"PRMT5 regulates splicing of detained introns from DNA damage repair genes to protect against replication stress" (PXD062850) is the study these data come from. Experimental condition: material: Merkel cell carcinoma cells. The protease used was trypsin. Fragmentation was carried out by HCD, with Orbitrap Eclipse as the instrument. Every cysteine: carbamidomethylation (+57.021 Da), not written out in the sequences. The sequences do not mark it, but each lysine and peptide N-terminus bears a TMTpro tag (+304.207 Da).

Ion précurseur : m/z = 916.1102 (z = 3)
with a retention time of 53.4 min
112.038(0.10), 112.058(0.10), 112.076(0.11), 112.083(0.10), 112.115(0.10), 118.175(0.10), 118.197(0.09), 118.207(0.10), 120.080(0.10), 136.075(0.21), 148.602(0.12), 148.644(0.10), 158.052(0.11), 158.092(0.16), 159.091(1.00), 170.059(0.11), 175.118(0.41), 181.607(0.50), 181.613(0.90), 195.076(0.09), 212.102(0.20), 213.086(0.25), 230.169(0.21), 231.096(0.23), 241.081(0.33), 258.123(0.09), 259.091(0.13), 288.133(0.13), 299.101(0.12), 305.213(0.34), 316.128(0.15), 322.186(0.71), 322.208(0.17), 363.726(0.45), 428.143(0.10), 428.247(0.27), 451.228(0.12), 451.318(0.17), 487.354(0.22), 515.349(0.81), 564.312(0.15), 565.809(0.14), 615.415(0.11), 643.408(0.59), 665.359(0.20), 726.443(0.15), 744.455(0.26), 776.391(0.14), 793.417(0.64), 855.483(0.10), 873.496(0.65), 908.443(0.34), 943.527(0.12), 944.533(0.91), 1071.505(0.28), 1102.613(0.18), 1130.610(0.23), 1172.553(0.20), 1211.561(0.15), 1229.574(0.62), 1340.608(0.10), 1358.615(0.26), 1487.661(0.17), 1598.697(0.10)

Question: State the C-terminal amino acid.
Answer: Arginine, R.

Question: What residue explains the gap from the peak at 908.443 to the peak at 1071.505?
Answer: Subtraction gives 163.062, which matches the residue mass of tyrosine (Y) (163.063).

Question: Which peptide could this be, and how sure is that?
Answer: PIQTEAWEEEGTYDQTLEFR, probability 0.99

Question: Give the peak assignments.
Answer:
m/z 159.091: Imm-W
m/z 944.533: b6
m/z 515.349: b2
m/z 322.186: y2
m/z 873.496: b5
m/z 793.417: y6
m/z 1229.574: y10
m/z 643.408: b3
m/z 175.118: y1
m/z 908.443: y7
m/z 305.213: whole tag
m/z 241.081: EE-H2O internal
m/z 1071.505: y8
m/z 744.455: b4
m/z 1358.615: y11
m/z 213.086: TE-H2O internal
m/z 1130.610: b7
m/z 231.096: TE internal
m/z 487.354: a2
m/z 136.075: Imm-Y
m/z 665.359: y5
m/z 1172.553: y9
m/z 1102.613: a7
m/z 1487.661: y12
m/z 158.092: y1-NH3
m/z 726.443: b4-H2O
m/z 564.312: y4
m/z 316.128: WE internal
m/z 1211.561: y10-H2O
m/z 776.391: y6-NH3
m/z 259.091: EE internal
m/z 288.133: WE-CO internal
m/z 451.228: y3
m/z 615.415: a3
m/z 1598.697: y13-H2O
m/z 120.080: Imm-F
m/z 1340.608: y11-H2O
m/z 855.483: b5-H2O
m/z 258.123: AW internal